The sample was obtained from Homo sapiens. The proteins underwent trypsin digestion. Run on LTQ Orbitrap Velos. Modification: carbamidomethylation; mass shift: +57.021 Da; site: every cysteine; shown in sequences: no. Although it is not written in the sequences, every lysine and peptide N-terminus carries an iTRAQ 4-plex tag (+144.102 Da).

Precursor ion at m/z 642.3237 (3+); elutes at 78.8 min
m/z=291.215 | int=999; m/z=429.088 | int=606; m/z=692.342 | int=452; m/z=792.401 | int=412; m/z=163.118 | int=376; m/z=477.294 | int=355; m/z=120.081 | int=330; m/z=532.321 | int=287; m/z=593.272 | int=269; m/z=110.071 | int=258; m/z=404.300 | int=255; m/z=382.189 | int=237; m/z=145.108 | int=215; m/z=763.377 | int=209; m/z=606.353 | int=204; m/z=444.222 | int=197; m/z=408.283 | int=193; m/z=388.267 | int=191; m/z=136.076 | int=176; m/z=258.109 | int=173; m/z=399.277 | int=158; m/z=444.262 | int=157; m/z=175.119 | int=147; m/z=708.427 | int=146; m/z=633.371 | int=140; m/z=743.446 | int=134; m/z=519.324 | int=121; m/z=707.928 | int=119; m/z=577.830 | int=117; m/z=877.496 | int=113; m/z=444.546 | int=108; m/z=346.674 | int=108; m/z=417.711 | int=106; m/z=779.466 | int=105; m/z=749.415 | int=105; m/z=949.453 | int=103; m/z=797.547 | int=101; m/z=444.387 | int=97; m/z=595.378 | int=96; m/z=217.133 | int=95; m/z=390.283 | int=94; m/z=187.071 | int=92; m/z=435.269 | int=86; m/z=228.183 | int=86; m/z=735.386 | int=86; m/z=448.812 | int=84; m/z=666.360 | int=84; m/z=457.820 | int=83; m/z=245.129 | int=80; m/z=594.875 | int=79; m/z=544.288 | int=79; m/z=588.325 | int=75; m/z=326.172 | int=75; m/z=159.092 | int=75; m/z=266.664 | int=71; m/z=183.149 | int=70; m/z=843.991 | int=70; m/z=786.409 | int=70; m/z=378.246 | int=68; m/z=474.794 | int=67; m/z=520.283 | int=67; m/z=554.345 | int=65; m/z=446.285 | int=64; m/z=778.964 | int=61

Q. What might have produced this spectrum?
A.
- M[Oxidation]ATEVAADALGEEWK: confident

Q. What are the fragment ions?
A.
ion	m/z
y(1)	291.22
y(2)	477.29
y(4)	735.39
y(5)	792.40
b(4)	593.27
b(5)	692.34
b(6)	763.38
y(3)-H2O	588.33
internal-AAD	258.11
imm. W	159.09
cleaved tag	145.11

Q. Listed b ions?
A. b4, b5 and b6.

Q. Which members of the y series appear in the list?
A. y1, y2, y4 and y5.

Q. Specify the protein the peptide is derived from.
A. Small ribosomal subunit protein eS6 (RPS6, P62753), residues 32 to 46.